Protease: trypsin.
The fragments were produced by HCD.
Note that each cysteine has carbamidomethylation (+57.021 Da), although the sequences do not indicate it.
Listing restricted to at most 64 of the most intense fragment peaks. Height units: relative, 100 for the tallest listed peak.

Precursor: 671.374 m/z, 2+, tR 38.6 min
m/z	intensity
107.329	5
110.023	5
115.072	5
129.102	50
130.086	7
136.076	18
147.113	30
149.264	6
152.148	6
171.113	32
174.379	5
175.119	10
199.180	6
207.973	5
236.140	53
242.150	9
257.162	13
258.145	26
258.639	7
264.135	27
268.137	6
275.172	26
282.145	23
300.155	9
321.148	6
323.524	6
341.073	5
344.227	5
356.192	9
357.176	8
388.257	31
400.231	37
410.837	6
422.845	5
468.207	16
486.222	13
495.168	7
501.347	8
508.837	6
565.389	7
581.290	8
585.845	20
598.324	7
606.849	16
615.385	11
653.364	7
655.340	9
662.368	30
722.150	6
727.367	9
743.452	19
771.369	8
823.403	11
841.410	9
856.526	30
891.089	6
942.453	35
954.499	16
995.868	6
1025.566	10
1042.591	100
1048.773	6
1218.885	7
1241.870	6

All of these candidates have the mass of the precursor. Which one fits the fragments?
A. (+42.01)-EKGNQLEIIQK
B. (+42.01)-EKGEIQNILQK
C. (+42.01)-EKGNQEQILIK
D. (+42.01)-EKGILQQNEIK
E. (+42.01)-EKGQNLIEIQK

It's B: (+42.01)-EKGEIQNILQK.

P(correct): 0.99
Annotation:
- y1-18, 129.102
- y1-17, 130.086
- y1, 147.113
- int(IQ), 242.150
- y2-18, 257.162
- y2-17, 258.145
- y2, 275.172
- b2-18, 282.145
- b2, 300.155
- int(IQN), 356.192
- b3, 357.176
- y3, 388.257
- b4-18, 468.207
- b4, 486.222
- y4, 501.347
- b5-18, 581.290
- y10^2, 585.845
- b10^2, 598.324
- y5, 615.385
- prec-18^2, 662.368
- b6, 727.367
- y6, 743.452
- b7-18, 823.403
- b7, 841.410
- y7, 856.526
- b8, 954.499
- y9-17, 1025.566
- y9, 1042.591